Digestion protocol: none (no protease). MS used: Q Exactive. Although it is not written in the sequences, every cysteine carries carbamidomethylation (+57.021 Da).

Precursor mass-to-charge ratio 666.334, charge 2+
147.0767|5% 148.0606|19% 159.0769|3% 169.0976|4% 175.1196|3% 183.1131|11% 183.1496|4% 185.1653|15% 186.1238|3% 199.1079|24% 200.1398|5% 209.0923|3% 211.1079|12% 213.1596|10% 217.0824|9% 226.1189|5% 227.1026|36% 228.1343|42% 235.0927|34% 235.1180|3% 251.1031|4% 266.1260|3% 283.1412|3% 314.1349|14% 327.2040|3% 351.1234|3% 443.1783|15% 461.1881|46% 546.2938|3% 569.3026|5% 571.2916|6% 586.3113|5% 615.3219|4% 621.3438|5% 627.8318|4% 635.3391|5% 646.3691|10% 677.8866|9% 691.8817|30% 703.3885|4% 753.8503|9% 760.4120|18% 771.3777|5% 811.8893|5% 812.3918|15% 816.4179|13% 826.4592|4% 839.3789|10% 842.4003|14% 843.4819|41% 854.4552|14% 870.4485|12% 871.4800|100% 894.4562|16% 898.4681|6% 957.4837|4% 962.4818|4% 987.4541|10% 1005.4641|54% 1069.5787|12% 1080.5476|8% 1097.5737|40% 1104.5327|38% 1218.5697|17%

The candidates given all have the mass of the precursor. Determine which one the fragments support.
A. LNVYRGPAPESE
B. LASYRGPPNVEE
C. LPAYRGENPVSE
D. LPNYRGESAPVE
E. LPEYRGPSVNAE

A, peptide LNVYRGPAPESE. b and y ion matches: 13 for A, 2 for B, 4 for C, 2 for D and 2 for E.

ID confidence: 99%
Ion assignments: 148.0606 is y1, 169.0976 is int PA, 199.1079 is int PE-CO, 200.1398 is a2, 209.0923 is int PE-H2O, 211.1079 is b2-NH3, 217.0824 is y2-H2O, 226.1189 is int GPA, 227.1026 is int PE, 228.1343 is b2, 235.0927 is y2, 314.1349 is int PES, 327.2040 is b3, 443.1783 is y4-H2O, 461.1881 is y4, 646.3691 is b5, 703.3885 is b6, 842.4003 is y8, 843.4819 is a8, 854.4552 is b8-NH3, 871.4800 is b8, 987.4541 is y9-H2O, 1005.4641 is y9, 1069.5787 is a10, 1080.5476 is b10-NH3, 1097.5737 is b10, 1104.5327 is y10, 1218.5697 is y11